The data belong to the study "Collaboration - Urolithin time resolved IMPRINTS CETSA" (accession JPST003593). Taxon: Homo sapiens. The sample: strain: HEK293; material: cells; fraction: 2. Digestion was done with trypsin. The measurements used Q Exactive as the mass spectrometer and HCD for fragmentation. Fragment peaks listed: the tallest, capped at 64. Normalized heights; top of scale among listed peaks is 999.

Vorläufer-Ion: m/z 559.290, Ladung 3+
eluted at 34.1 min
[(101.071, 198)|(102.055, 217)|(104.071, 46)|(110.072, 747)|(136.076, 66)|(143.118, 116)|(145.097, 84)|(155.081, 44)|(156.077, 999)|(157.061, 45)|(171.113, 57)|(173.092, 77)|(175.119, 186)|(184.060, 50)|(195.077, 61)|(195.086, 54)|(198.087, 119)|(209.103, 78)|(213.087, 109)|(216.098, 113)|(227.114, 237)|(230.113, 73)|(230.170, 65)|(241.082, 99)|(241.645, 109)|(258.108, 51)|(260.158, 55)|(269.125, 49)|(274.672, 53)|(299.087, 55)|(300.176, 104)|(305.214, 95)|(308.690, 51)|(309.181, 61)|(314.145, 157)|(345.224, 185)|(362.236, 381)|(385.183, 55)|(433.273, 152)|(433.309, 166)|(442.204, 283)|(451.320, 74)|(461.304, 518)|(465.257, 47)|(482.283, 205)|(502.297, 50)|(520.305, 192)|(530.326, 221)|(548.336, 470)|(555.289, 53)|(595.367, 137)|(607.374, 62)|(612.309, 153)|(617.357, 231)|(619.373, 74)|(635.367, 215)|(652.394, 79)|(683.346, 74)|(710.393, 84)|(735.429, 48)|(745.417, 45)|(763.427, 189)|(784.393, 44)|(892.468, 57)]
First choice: (tmtpro)-GVSSQETAGIGASAH (0.99)
Formula: C63[13C]7H115N19[15N]2O26 | Monoisotopic mass: 1674.8498 Da | Bonds covered: 14 of 14 | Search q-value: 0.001 | Precursor neutral mass: 1674.848 Da | Cleavage: one end was not made by the enzyme
Fragment matches:
[(101.071, 198) = imm Q|(102.055, 217) = imm E|(104.071, 46) = unassigned|(110.072, 747) = imm H|(136.076, 66) = unassigned|(143.118, 116) = GI-CO internal|(145.097, 84) = TA-CO internal|(155.081, 44) = TA-H2O internal|(156.077, 999) = y1+|(157.061, 45) = unassigned|(171.113, 57) = GI internal|(173.092, 77) = TA internal|(175.119, 186) = unassigned|(184.060, 50) = unassigned|(195.077, 61) = unassigned|(195.086, 54) = unassigned|(198.087, 119) = SQ-H2O internal|(209.103, 78) = y2-H2O+|(213.087, 109) = unassigned|(216.098, 113) = SQ internal|(227.114, 237) = y2+|(230.113, 73) = TAG internal|(230.170, 65) = unassigned|(241.082, 99) = unassigned|(241.645, 109) = unassigned|(258.108, 51) = QE internal|(260.158, 55) = unassigned|(269.125, 49) = unassigned|(274.672, 53) = unassigned|(299.087, 55) = unassigned|(300.176, 104) = unassigned|(305.214, 95) = intact tag|(308.690, 51) = unassigned|(309.181, 61) = unassigned|(314.145, 157) = y3+|(345.224, 185) = unassigned|(362.236, 381) = b1+|(385.183, 55) = y4+|(433.273, 152) = unassigned|(433.309, 166) = a2+|(442.204, 283) = y5+|(451.320, 74) = unassigned|(461.304, 518) = b2+|(465.257, 47) = unassigned|(482.283, 205) = unassigned|(502.297, 50) = unassigned|(520.305, 192) = unassigned|(530.326, 221) = b3-H2O+|(548.336, 470) = b3+|(555.289, 53) = y6+|(595.367, 137) = unassigned|(607.374, 62) = a4+|(612.309, 153) = y7+|(617.357, 231) = b4-H2O+|(619.373, 74) = unassigned|(635.367, 215) = b4+|(652.394, 79) = unassigned|(683.346, 74) = y8+|(710.393, 84) = unassigned|(735.429, 48) = a5+|(745.417, 45) = b5-H2O+|(763.427, 189) = b5+|(784.393, 44) = y9+|(892.468, 57) = b6+]